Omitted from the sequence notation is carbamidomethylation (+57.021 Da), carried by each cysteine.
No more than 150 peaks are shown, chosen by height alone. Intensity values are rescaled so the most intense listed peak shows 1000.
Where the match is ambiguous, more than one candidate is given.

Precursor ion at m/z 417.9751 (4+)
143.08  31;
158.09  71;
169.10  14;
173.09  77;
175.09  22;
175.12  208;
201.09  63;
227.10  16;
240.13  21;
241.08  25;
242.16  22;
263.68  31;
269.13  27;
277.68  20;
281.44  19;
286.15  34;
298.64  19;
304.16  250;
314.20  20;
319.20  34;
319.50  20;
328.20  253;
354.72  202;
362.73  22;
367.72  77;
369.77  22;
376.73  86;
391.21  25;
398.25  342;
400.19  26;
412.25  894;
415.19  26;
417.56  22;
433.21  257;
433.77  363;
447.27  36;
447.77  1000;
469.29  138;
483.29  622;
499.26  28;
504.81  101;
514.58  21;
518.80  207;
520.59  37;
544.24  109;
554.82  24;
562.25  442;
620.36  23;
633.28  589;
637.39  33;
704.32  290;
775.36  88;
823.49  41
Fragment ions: 447.77 = b9++; 412.25 = b8++; 483.29 = b10++; 633.28 = y5; 562.25 = y4; 398.25 = RAVA internal; 704.32 = y6; 433.21 = y3; 328.20 = b6++; 304.16 = y2; 175.12 = y1; 518.80 = b11++; 544.24 = y4-H2O; 775.36 = y7; 376.73 = b7++; 173.09 = AT internal; 367.72 = b7-H2O++; 158.09 = y1-NH3; 201.09 = AE internal; 823.49 = b8; 319.20 = b6-H2O++; 286.15 = y2-H2O; 637.39 = b6-H2O; 143.08 = AA internal; 415.19 = y3-H2O; 240.13 = PAA internal; 277.68 = b5++; 169.10 = PA internal
Call: RRAVATPAAAAAEEER, probability 0.99
Calculated mass: 1667.8703 Da; Error: +0.6 ppm; Share of listed intensity explained: 82%; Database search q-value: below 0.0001; Taxon: Mus musculus; Precursor neutral mass: 1667.871 Da; Order taken from the database: R1-A5

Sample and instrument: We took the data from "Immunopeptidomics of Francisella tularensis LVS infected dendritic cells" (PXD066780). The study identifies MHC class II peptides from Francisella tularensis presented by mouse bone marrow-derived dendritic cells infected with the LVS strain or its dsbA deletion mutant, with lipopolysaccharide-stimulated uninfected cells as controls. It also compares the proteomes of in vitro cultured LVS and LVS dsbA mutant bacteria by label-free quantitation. MHC-II (I-Ab) complexes were immunoprecipitated with Y-3P antibody, acid-eluted and cleaned by SCX and C18 solid-phase extraction. Bacterial pellets were lysed in SDC and digested with Lys-C/trypsin. Nano-LC C18 reversed phase with positive-mode HCD DDA on a Q Exactive. Keep in mind that nobody digested this sample with a protease before measuring it. MS/MS acquired on Q Exactive.